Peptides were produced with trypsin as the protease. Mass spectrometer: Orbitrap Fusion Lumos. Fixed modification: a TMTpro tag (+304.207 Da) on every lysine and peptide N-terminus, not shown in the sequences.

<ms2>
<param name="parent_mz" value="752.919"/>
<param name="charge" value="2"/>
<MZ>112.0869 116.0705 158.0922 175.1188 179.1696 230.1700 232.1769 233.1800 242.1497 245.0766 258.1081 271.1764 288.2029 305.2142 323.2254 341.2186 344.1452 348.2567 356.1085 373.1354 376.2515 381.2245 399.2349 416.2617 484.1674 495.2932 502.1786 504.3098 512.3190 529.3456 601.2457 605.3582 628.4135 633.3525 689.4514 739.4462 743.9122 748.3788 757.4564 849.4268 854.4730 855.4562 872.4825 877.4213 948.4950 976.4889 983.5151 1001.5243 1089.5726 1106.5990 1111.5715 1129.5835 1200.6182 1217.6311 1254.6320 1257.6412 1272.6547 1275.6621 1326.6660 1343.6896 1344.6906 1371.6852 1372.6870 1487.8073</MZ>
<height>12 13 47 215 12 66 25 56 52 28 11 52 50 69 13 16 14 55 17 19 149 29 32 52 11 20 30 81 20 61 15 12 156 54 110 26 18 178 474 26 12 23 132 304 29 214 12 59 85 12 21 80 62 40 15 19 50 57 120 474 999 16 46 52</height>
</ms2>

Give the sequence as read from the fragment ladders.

The precursor sits at m/z 752.919 with charge 2+, so the neutral mass is 1503.823 Da.

Series: y; read from: C-terminus; start: water plus a proton (19.018):
y1 175.1188: +156.1010 = R
y2 288.2029: +113.0841 = L/I
y3 416.2617: +128.0588 = Q
y4 529.3456: +113.0839 = L/I
y5 628.4135: +99.0679 = V
y6 757.4564: +129.0429 = E
y7 872.4825: +115.0261 = D
y8 1001.5243: +129.0418 = E
y9 1129.5835: +128.0592 = Q
Whole peptide (MH+) minus the last y ion: 375.25 = A with the terminal +304.21

b series, N-terminal residue first, counted from a proton (1.007):
b1 376.2515: +375.2442 = A with the terminal +304.21
b2 504.3098: +128.0583 = Q
b3 633.3525: +129.0427 = E
b4 748.3788: +115.0263 = D
b5 877.4213: +129.0425 = E
b6 976.4889: +99.0676 = V
b7 1089.5726: +113.0837 = L/I
b8 1217.6311: +128.0585 = Q
Whole peptide (MH+, less water) minus the last b ion: 269.19 = perhaps L/I + R (order unknown)

Match: AQEDEVLQLR, calculated mass 1503.822 Da. The mass differences alone cannot distinguish L from I.

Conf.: confident, 99%
Fragment matches: {"112.0869": "immonium R-17", "158.0922": "y1-17", "175.1188": "y1", "242.1497": "int LQ", "245.0766": "int ED", "258.1081": "int QE", "271.1764": "y2-17", "288.2029": "y2", "305.2142": "cleaved tag", "341.2186": "int VLQ", "344.1452": "int DEV", "348.2567": "a1", "373.1354": "int QED", "376.2515": "b1", "399.2349": "y3-17", "416.2617": "y3", "502.1786": "int QEDE", "504.3098": "b2", "512.3190": "y4-17", "529.3456": "y4", "605.3582": "a3", "628.4135": "y5", "633.3525": "b3", "739.4462": "y6-18", "743.9122": "p-18^2", "748.3788": "b4", "757.4564": "y6", "849.4268": "a5", "854.4730": "y7-18", "855.4562": "y7-17", "872.4825": "y7", "877.4213": "b5", "948.4950": "a6", "976.4889": "b6", "983.5151": "y8-18", "1001.5243": "y8", "1089.5726": "b7", "1111.5715": "y9-18", "1129.5835": "y9", "1217.6311": "b8"}